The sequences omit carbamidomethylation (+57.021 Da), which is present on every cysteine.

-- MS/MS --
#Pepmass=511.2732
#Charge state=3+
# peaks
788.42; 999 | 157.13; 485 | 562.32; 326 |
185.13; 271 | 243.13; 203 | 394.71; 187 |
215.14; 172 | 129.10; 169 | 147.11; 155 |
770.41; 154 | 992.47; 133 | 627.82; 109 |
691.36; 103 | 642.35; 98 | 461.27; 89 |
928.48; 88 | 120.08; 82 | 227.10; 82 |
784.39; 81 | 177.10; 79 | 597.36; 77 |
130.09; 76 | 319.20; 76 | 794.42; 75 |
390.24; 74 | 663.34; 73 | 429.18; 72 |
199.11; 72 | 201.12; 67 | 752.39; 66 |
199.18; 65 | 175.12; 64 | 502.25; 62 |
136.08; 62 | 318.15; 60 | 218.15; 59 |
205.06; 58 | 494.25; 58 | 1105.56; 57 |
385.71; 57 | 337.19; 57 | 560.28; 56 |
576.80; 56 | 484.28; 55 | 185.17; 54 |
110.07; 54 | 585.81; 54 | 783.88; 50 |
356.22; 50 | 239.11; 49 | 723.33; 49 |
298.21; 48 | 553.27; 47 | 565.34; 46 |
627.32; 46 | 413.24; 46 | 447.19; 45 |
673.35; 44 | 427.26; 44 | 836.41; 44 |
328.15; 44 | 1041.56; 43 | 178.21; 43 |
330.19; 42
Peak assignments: 788.42 y8, 157.13 a2, 562.32 y6, 185.13 b2, 243.13 internal-LE, 394.71 y8^2, 215.14 internal-LE-28, 129.10 y1-18, 147.11 y1, 770.41 y8-18, 992.47 y10, 691.36 y7, 461.27 y5, 928.48 y10-64, 227.10 internal-PE, 597.36 b6, 130.09 y1-17, 319.20 y3, 390.24 y4, 199.11 internal-PE-28, 201.12 y2-17, 318.15 internal-LGM[Oxidation], 218.15 y2, 205.06 internal-GM[Oxidation], 1105.56 y11, 385.71 y8-18^2, 356.22 internal-LLE, 298.21 b3, 413.24 internal-LELG, 447.19 internal-ELGM[Oxidation], 673.35 y7-18, 427.26 b4, 328.15 internal-PET, 1041.56 y11-64
Best candidate: ALLELGM[Oxidation]PETAATAK
Conf.: near certain
Formula: C66H114N16O23S
Intensity explained: 72%

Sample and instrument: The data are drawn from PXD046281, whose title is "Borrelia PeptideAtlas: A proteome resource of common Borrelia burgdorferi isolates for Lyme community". The sample material stems from Borreliella burgdorferi. Conditions of this sample: run type: fraction series; strain: B31-5A4; extract: total proteome, high pH reversed-phase fractionation; fraction: fraction 3.